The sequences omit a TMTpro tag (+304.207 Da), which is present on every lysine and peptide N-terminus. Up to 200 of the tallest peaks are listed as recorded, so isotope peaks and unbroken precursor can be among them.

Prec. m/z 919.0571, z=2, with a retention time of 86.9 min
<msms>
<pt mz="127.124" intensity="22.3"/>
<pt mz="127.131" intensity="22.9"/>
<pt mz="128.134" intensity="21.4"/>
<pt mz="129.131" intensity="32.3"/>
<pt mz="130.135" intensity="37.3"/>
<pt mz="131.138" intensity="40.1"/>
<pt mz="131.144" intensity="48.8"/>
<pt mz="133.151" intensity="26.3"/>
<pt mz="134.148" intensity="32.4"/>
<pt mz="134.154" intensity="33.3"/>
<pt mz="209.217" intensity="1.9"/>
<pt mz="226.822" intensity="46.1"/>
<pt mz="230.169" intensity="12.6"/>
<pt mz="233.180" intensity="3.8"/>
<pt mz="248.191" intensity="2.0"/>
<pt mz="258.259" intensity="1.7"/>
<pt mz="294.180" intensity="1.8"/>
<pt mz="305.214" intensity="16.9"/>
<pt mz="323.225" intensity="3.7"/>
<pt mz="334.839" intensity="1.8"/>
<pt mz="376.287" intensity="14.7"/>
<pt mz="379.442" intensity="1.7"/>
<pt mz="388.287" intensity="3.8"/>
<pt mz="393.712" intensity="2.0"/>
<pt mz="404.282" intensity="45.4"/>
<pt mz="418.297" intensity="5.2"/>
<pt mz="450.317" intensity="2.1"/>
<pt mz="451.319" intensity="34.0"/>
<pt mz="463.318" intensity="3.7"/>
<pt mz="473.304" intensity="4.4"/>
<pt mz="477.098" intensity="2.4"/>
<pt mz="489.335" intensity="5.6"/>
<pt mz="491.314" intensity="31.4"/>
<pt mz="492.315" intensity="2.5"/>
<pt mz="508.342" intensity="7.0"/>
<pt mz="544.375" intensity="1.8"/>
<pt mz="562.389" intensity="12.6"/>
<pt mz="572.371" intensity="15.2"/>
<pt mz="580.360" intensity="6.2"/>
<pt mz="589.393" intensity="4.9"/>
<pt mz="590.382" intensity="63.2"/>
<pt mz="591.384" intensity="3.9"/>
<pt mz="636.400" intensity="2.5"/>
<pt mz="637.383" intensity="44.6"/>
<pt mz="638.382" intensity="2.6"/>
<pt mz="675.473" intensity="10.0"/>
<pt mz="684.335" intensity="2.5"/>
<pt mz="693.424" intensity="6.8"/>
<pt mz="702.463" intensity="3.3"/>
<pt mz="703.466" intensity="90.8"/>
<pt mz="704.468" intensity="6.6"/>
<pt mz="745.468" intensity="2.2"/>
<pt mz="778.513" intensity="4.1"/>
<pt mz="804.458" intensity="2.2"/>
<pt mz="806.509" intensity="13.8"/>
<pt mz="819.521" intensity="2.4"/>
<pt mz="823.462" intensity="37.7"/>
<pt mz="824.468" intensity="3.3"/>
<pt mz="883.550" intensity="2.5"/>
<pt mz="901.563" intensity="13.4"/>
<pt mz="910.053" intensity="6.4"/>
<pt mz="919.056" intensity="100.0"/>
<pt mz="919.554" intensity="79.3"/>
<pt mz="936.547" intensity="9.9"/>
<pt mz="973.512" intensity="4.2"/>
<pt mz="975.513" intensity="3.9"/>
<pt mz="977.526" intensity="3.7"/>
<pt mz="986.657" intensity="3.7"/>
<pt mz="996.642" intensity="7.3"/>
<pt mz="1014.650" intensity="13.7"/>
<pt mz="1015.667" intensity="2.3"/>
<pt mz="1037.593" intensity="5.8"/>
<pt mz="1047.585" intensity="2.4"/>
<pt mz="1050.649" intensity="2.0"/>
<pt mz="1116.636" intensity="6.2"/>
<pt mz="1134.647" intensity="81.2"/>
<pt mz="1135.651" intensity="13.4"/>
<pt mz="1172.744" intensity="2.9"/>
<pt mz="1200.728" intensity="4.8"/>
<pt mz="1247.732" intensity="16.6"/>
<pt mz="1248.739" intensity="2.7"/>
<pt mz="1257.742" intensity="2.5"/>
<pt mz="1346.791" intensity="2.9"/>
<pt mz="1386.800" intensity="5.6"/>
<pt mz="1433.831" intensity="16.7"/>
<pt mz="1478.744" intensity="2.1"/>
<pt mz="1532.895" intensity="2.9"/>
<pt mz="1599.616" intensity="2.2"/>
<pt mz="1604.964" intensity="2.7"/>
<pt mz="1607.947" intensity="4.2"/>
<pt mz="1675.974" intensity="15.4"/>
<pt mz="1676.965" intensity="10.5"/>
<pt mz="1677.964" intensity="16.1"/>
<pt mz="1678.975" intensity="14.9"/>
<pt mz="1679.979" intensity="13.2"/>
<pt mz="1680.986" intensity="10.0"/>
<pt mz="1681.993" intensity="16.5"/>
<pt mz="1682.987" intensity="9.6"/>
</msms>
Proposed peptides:
#1 VSVLPTLWGEK: 99%
Modifications: only the fixed ones
Theoretical neutral mass: 1836.1006 Da
Mass error: -0.5 ppm
Share of listed intensity explained: 80%
Bonds covered: 10 of 10
Organism: Bdellovibrio bacteriovorus
Observed mass: 1836.100 Da
Stretches of unproven order: none
Interpreted peaks: 127.12 reporter ion | 127.13 reporter ion | 128.13 reporter ion | 129.13 reporter ion | 130.14 reporter ion | 131.14 reporter ion | 131.14 reporter ion | 133.15 reporter ion | 134.15 reporter ion | 134.15 reporter ion | 305.21 intact tag | 376.29 a1 | 404.28 b1 | 451.32 y1 | 463.32 a2 | 473.30 b2-H2O | 491.31 b2 | 492.32 b2 isotope | 562.39 a3 | 572.37 b3-H2O | 580.36 y2 | 590.38 b3 | 591.38 b3 isotope | 637.38 y3 | 638.38 y3 isotope | 675.47 a4 | 684.34 internal PTLWGE | 703.47 b4 | 704.47 b4 isotope | 823.46 y4 | 824.47 y4 isotope | 883.55 b6-H2O | 901.56 b6 | 910.05 p-H2O^2 | 919.06 p^2 | 919.55 p^2 isotope | 936.55 y5 | 986.66 a7 | 996.64 b7-H2O | 1014.65 b7 | 1037.59 y6 | 1116.64 y7-H2O | 1134.65 y7 | 1135.65 y7 isotope | 1200.73 b8 | 1247.73 y8 | 1248.74 y8 isotope | 1257.74 b9 | 1346.79 y9 | 1386.80 b10 | 1433.83 y10

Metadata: The sample comes from Bdellovibrio bacteriovorus HD100. Sample details: strain: HD100 and K-12 MG1655; material: cell pellet; genotype: wild type; medium: Ca/HEPES buffer. Digestion enzyme: trypsin. Acquired on Orbitrap Fusion Lumos.